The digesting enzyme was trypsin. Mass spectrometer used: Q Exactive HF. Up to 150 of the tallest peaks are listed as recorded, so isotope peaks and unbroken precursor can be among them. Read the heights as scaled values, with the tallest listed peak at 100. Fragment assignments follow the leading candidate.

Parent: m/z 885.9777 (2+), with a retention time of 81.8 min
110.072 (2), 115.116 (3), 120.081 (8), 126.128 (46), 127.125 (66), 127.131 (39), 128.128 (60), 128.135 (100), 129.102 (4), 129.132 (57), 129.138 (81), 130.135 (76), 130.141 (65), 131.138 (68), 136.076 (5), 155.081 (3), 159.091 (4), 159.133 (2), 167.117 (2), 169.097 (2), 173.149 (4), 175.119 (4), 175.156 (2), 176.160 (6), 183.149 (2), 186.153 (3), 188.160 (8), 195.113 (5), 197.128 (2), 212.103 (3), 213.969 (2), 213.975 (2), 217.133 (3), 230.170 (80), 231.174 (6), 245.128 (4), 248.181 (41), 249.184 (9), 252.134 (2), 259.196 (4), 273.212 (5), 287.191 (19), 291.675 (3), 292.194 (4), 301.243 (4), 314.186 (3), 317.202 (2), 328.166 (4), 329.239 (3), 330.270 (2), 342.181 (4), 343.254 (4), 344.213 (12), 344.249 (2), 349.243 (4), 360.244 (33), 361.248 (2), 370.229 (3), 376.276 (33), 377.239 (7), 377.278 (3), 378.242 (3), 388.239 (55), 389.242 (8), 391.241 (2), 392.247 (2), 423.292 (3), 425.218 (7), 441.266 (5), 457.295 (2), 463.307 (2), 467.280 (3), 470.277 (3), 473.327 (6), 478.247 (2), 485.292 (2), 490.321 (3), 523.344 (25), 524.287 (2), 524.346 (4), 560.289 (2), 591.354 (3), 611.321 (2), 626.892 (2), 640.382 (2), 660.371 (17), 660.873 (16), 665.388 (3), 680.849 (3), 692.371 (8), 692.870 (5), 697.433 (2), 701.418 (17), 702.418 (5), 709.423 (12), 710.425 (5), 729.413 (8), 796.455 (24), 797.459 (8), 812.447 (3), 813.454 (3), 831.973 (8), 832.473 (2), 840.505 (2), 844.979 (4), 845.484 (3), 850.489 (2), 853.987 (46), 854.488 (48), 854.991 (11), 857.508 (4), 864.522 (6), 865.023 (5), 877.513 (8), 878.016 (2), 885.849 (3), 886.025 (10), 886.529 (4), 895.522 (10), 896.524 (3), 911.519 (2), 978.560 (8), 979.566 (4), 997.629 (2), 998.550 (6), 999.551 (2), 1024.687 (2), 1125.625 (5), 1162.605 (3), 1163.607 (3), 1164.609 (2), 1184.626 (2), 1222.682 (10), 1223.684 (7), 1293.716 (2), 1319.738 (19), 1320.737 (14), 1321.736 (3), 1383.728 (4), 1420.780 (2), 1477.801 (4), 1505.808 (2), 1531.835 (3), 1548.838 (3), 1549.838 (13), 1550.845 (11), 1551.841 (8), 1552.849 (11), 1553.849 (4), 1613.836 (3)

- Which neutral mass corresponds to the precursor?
  1769.941 Da. Working: subtract the proton mass 1.00728 from the m/z, then multiply by 2.

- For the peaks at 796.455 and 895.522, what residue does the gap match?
  It works out to 99.067, which fits valine (V) (residue mass 99.068).

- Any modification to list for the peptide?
  Yes, report a TMT 6/10/11-plex tag on the N-terminus, oxidation on M6 and a TMT 6/10/11-plex tag on K11.

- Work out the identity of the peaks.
  376.276 = y1 +K[+229.1629], 523.344 = y2 +F, 709.423 = y3 +W, 796.455 = y4 +S, 895.522 = y5 +V, 1383.728 = y9, 692.371 = y9^2+, 287.191 = b1 +[+229.1629]-G, 388.239 = b2 +T, 485.292 = b3 +P, 729.413 = b5 +PF, 877.513 = y5-18, 978.560 = y6-64, 1125.625 = y7-64, 1222.682 = y8-64, 1319.738 = y9-64, 660.371 = y9-64^2+, 1420.780 = y10-64, 370.229 = b2-18, 467.280 = b3-18, 812.447 = b6-64, 911.519 = b7-64, 998.550 = b8-64, 1184.626 = b9-64, 259.196 = a1, 360.244 = a2, 457.295 = a3, 701.418 = a5, 853.987 = parent-64^2+, 342.181 = internal-PPF, 120.081 = Imm-F, 159.091 = Imm-W, 230.170 = whole tag, 126.128 = reporter ion, 127.125 = reporter ion, 127.131 = reporter ion, 128.128 = reporter ion, 128.135 = reporter ion, 129.132 = reporter ion, 129.138 = reporter ion, 130.135 = reporter ion, 130.141 = reporter ion, 131.138 = reporter ion, 231.174 = whole tag 13C, 361.248 = a2 13C, 377.278 = y1 13C, 389.242 = b2 13C, 524.346 = y2 13C, 660.873 = y9-64^2+ 13C, 692.870 = y9^2+ 13C, 702.418 = a5 13C, 710.425 = y3 13C, 797.459 = y4 13C, 813.454 = b6-64 13C, 854.488 = parent-64^2+ 13C, 854.991 = parent-64^2+ 13C2, 896.524 = y5 13C, 979.566 = y6-64 13C, 999.551 = b8-64 13C, 1223.684 = y8-64 13C, 1320.737 = y9-64 13C, 1321.736 = y9-64 13C2

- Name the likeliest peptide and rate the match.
  [+229.1629]-GTPPFM[+15.9949]VSWFK[+229.1629] 99%

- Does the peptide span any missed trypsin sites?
  No site was missed.

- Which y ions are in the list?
  y1, y2, y3, y4, y5 and y9.

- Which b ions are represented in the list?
  b1, b2, b3 and b5.